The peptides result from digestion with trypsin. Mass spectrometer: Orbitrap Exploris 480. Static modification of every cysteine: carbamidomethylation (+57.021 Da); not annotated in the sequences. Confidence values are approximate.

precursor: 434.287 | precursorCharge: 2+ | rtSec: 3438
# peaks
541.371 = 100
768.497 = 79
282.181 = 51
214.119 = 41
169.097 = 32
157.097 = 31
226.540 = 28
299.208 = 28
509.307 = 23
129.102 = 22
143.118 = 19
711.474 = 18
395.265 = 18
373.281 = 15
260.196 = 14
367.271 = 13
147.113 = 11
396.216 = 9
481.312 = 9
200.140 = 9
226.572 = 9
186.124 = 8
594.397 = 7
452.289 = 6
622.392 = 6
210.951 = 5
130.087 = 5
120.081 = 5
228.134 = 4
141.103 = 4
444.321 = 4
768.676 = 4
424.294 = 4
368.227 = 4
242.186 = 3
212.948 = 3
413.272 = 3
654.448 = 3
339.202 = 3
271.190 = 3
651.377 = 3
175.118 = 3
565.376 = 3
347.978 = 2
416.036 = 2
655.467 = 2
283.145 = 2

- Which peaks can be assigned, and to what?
  147.113 y1 +K, 260.196 y2 +L, 373.281 y3 +L, 444.321 y4 +A, 541.371 y5 +P, 271.190 y5 2+, 711.474 y7 +GI, 768.497 y8 +G, 157.097 b2 +VG, 214.119 b3 +G, 130.087 y1-NH3, 242.186 y2-H2O, 129.102 a2, 186.124 a3, 141.103 int. PA-CO, 169.097 int. PA, 228.134 int. GGI, 282.181 int. IPA, 339.202 int. GIPA, 395.265 int. IPAL

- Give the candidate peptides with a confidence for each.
  VGGIPALLK - 0.99

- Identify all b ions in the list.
  b2 and b3.

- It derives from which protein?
  dihydroxy-acid dehydratase (FOMPIDRAFT_1021759, S8EMA7, Fomitopsis schrenkii), residues 352 to 360.

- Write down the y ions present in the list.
  y1, y2, y3, y4, y5, y7 and y8.

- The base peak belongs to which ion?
  The ion y5 accounts for m/z 541.371: the last 5 residues (PALLK), charge 1+.